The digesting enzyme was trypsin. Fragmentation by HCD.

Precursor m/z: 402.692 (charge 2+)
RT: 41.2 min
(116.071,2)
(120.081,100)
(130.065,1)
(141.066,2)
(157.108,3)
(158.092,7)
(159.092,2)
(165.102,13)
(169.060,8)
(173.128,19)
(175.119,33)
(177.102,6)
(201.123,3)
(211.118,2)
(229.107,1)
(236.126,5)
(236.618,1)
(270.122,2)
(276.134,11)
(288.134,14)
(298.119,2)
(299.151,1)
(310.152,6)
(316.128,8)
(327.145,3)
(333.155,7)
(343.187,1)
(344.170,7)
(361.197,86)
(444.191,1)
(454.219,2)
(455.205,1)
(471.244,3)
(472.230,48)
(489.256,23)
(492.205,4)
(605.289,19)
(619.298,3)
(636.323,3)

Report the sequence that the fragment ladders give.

The precursor, m/z 402.692 with charge state 2+, has neutral mass 803.369 Da.

The y-ion series, read from the C-terminus, with a start of 19.018 (water plus a proton):
y1 175.119: +156.101 = R
y2 361.197: +186.078 = W
y3 489.256: +128.059 = Q
y4 636.323: +147.067 = F
Difference between MH+ and the last y ion: 168.05 = a stretch that the mass alone does not identify

Stepping through the b ions from the N-terminus, beginning from a proton (1.007):
b ion 169.060: +168.053 = a stretch that the mass alone does not identify
b ion 316.128: +147.068 = F
b ion 444.191: +128.063 = Q
Delta mass, final b ion to full peptide (MH+ minus water): 342.18 = perhaps R + W (order unknown)

From these steps alone: <gap 168.053>FQWR.

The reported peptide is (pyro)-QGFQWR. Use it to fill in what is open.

Gap 168.053 -> (pyro)-QG (168.053)
Calculated mass 803.371 Da; observed 803.369 Da.

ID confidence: fairly confident
Identified fragments: 175.119 = y1 +R | 361.197 = y2 +W | 489.256 = y3 +Q | 636.323 = y4 +F | 169.060 = b2 +(pyro)-QG | 316.128 = b3 +F | 444.191 = b4 +Q | 157.108 = y1-H2O | 158.092 = y1-NH3 | 343.187 = y2-H2O | 344.170 = y2-NH3 | 471.244 = y3-H2O | 472.230 = y3-NH3 | 619.298 = y4-NH3 | 310.152 = y4-NH3^2 | 298.119 = b3-H2O | 141.066 = a2 | 288.134 = a3 | 276.134 = FQ internal | 333.155 = GFQ internal | 120.081 = immonium F | 159.092 = immonium W